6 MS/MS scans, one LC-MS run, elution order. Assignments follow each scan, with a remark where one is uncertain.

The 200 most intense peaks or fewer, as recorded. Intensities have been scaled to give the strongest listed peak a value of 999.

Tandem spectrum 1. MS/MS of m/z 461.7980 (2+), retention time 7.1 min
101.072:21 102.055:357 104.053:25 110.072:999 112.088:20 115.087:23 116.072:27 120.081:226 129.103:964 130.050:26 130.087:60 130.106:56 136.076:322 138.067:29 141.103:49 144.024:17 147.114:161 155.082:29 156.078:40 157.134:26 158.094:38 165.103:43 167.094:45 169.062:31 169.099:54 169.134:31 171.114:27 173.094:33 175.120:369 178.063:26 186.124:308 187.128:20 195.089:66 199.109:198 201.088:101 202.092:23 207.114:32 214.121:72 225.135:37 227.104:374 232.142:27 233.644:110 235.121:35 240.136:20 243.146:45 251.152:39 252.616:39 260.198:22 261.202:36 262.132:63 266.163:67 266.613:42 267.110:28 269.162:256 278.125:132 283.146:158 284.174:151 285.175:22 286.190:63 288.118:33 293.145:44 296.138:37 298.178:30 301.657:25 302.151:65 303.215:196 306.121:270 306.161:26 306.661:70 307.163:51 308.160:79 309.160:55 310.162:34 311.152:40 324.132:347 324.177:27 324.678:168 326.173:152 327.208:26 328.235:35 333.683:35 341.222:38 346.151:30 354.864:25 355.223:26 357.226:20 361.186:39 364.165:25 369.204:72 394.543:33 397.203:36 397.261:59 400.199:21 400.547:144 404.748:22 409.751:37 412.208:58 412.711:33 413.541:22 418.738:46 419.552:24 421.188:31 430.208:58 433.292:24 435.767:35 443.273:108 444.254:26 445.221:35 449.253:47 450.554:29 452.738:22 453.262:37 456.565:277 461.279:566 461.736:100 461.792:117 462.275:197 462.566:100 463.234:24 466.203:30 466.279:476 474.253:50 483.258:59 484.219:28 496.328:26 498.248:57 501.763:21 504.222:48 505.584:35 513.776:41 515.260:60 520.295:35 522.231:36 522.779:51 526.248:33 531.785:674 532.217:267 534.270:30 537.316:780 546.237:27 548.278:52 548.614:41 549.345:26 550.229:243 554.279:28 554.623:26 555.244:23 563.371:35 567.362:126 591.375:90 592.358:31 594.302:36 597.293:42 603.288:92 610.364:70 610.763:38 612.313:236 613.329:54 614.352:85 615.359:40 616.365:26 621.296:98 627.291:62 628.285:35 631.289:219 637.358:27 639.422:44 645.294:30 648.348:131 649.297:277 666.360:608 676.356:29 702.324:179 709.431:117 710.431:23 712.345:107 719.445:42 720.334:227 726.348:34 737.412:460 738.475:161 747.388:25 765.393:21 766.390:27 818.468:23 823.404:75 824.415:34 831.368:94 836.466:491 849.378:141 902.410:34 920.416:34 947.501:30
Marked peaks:
147.11 y1
284.17 y2
397.26 y3
496.33 y4
567.36 y5
186.12 b2
243.15 b3
639.42 b7
129.10 y1-18
130.09 y1-17
266.16 y2-18
169.10 b2-17
225.14 b3-18
110.07 imm. H
130.11 y1-18 isotope
187.13 b2 isotope
285.18 y2 isotope
Candidate: GKGLAVLHK - probable
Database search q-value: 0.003
Species: Acididesulfobacillus acetoxydans
Neutral mass: 921.581 Da
Probable second peptide in the scan: EGHPEVAEAYKR, charge 3, m/z 462.57; its peaks: y1 175.12, y2 303.22, b3 324.13, b4 421.19, y3 466.28, y4 537.32, b5 550.23, b6 649.30, y5 666.36, b7 720.33, y7 836.47, b8 849.38, b9 920.42

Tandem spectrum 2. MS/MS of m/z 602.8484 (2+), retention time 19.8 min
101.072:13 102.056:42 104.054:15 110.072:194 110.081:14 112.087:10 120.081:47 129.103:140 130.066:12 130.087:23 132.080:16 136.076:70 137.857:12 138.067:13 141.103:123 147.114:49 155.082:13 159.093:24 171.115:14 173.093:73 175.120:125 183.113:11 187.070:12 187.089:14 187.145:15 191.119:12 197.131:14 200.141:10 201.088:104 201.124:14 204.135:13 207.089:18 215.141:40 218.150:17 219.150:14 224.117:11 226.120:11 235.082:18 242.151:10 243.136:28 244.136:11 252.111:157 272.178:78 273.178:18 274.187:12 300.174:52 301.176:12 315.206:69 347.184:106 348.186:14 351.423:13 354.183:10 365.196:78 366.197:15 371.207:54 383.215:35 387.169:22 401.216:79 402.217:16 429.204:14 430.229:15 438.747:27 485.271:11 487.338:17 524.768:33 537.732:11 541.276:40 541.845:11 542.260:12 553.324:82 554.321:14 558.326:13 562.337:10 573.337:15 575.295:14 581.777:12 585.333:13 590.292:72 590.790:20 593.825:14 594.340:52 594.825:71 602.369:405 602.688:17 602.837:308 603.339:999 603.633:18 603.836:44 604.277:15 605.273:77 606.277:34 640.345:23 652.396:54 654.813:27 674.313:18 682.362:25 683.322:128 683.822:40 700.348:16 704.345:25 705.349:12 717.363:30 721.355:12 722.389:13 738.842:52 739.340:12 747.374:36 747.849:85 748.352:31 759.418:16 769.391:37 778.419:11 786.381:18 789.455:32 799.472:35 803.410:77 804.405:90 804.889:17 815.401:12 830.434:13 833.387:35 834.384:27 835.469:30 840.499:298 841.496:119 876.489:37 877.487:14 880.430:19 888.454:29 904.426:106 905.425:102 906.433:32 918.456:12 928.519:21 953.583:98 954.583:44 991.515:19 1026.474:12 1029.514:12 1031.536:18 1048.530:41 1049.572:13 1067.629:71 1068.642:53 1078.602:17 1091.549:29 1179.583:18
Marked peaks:
175.12 y1
573.34 y5
840.50 y8
953.58 y9
1067.63 y10
252.11 b2
365.20 b3
485.27 y4-17
235.08 b2-17
347.18 b3-18
224.12 a2
594.34 prec-17^2+
242.15 internal AVA
110.07 imm. H
112.09 imm. R-17
348.19 b3-18 isotope
366.20 b3 isotope
841.50 y8 isotope
954.58 y9 isotope
Candidate: HNLPAVAVLDR - secure
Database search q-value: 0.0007
Species: Acididesulfobacillus acetoxydans
Neutral mass: 1203.682 Da
Probable second peptide in the scan: AEIEGEMGDSHVGLHAR, charge 3, m/z 603.29; its peaks: b2 201.09, y3 383.22, y5 553.32, y6 652.40, y7 789.46, y8 876.49, y9 991.52, y10 1048.53, y11 1179.58

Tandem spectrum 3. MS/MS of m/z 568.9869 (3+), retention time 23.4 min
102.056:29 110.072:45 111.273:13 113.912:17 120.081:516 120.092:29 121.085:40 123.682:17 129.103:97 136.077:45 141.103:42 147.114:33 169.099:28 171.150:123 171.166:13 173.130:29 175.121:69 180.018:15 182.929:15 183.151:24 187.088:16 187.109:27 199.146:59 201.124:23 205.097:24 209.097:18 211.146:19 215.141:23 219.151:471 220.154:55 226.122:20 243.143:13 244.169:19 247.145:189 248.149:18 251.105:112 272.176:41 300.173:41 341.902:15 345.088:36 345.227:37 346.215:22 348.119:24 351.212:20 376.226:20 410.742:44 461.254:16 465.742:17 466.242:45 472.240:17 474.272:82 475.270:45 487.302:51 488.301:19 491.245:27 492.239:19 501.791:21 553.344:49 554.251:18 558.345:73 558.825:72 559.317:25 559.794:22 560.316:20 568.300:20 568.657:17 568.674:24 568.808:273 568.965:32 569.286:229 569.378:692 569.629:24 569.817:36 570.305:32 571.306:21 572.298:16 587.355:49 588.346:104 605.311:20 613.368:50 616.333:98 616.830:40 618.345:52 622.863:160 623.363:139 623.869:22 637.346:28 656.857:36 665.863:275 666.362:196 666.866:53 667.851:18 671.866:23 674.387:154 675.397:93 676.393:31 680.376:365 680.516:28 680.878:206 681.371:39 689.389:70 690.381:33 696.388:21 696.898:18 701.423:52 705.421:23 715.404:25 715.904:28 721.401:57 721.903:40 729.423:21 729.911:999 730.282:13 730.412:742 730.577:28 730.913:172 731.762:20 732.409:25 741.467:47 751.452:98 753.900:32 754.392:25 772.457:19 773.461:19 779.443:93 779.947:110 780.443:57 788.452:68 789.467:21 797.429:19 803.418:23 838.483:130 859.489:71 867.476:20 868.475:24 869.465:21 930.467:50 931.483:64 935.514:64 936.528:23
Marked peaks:
147.11 y1
741.47 y6
558.35 y9^2+
622.86 y10^2+
680.38 y11^2+
729.91 y12^2+
779.44 y13^2+
247.15 b2
346.22 b3
129.10 y1-18
671.87 y11-17^2+
721.40 y12-17^2+
219.15 a2
171.15 internal VV-28
199.15 internal VV
102.06 imm. E
120.08 imm. F
121.09 imm. F isotope
220.15 a2 isotope
248.15 b2 isotope
623.36 y10^2+ isotope
623.87 y10^2+ 2nd isotope
680.88 y11^2+ isotope
721.90 y12-17^2+ isotope
730.41 y12^2+ isotope
730.91 y12^2+ 2nd isotope
779.95 y13^2+ isotope
780.44 y13^2+ 2nd isotope
Candidate: FVVDEAFRPEVIRK - secure
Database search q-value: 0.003
Species: Acididesulfobacillus acetoxydans
Neutral mass: 1703.939 Da

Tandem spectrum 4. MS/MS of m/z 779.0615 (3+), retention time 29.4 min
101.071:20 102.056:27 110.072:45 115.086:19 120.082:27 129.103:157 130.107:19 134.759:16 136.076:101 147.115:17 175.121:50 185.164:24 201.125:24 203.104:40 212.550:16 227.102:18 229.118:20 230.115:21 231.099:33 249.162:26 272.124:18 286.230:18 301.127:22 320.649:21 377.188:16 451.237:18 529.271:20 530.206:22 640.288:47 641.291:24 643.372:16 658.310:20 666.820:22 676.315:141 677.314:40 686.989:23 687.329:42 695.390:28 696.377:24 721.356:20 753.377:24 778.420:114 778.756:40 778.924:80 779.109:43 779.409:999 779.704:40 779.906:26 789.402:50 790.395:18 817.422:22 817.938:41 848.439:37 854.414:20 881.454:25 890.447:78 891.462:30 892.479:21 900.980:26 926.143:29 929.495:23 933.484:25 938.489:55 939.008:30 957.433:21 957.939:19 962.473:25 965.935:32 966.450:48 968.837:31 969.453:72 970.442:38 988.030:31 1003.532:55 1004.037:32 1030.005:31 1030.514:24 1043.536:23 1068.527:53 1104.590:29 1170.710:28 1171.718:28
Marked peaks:
147.12 y1
676.32 y6
789.40 y7
890.45 y8
1003.53 y9
1104.59 y10
848.44 y15^2+
301.13 b2
640.29 b5
320.65 b5^2+
753.38 b6
377.19 b6^2+
854.41 b7
969.45 b8
1068.53 b9
666.82 b11^2+
129.10 y1-18
658.31 y6-18
101.07 imm. Q
102.06 imm. E
110.07 imm. H
136.08 imm. Y
130.11 y1-18 isotope
641.29 b5 isotope
677.31 y6 isotope
Candidate: HYNPQLTDVYTLTLPESTDK - secure
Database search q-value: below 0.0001
Species: Acididesulfobacillus acetoxydans
Neutral mass: 2334.163 Da

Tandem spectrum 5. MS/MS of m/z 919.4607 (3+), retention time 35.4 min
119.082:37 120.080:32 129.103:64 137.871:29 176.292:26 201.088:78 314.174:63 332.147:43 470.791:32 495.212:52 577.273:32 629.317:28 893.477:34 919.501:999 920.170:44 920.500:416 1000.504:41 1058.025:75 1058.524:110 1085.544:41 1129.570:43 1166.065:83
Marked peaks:
332.15 y3
495.21 y4
1058.03 y20^2+
201.09 b2
314.17 b3
1058.52 y20^2+ isotope
Candidate: EAIITNPESLAEAVEGKTGTHIYPDT - uncertain
Neutral mass: 2755.360 Da

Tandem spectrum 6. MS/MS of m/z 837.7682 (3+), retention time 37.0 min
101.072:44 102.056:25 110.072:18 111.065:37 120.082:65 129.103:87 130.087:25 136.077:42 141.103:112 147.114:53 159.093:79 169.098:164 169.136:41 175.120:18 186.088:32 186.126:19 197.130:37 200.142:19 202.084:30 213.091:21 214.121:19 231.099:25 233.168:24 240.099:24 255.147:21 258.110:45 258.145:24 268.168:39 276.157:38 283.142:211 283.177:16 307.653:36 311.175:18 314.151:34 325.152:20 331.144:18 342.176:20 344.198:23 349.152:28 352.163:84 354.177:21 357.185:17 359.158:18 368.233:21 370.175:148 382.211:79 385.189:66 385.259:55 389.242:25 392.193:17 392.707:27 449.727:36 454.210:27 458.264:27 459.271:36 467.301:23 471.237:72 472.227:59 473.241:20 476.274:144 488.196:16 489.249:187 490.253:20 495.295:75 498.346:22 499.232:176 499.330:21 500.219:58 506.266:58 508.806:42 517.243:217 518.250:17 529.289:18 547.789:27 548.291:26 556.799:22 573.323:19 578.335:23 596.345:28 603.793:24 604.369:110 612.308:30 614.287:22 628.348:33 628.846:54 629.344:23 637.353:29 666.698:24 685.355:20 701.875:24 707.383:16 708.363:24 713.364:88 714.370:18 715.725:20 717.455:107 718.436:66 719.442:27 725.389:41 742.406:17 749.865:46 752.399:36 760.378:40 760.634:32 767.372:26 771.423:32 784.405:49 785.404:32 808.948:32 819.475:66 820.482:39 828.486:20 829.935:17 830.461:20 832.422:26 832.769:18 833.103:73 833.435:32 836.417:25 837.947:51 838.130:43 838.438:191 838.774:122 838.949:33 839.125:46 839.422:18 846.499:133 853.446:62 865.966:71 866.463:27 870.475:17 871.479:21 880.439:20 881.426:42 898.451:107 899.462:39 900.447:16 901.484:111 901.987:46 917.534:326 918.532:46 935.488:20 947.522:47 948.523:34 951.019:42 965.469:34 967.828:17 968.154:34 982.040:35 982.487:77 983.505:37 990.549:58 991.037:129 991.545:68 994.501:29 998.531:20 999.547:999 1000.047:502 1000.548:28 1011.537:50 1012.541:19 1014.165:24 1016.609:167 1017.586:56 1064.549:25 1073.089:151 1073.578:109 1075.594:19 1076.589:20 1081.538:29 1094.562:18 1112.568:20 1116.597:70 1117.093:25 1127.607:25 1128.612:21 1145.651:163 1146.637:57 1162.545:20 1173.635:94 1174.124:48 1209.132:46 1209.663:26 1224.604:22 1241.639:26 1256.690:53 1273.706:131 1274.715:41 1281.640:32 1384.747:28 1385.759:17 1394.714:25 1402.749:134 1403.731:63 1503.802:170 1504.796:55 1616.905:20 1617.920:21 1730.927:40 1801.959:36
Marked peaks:
175.12 y1
385.26 y3
498.35 y4
718.44 y6
819.48 y7
947.52 y8
1075.59 y9
1146.64 y10
898.45 y15^2+
368.23 y3-17
529.29 y9-18^2+
344.20 b3-18
473.24 b4-18
1162.55 b10-17
233.17 a2
101.07 imm. Q
102.06 imm. E
120.08 imm. F
136.08 imm. Y
159.09 imm. W
719.44 y6 isotope
820.48 y7 isotope
948.52 y8 isotope
1076.59 y9 isotope
Candidate: FLTEPQQTAYWAQQTGYLPIR - probable
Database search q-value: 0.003
Species: Acididesulfobacillus acetoxydans
Neutral mass: 2510.283 Da

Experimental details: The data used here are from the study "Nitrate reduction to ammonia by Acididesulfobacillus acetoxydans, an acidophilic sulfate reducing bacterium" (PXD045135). This one is from Acididesulfobacillus acetoxydans. Recorded for this sample: strain: DSM 29876; material: cells; medium: anoxic basal medium with glycerol and yeast extract; time: mid-exponential phase; treatment: nitrate as electron acceptor (20 mM nitrate). Cleaved with trypsin. MS instrument: Orbitrap Exploris 480 | fragmentation: HCD.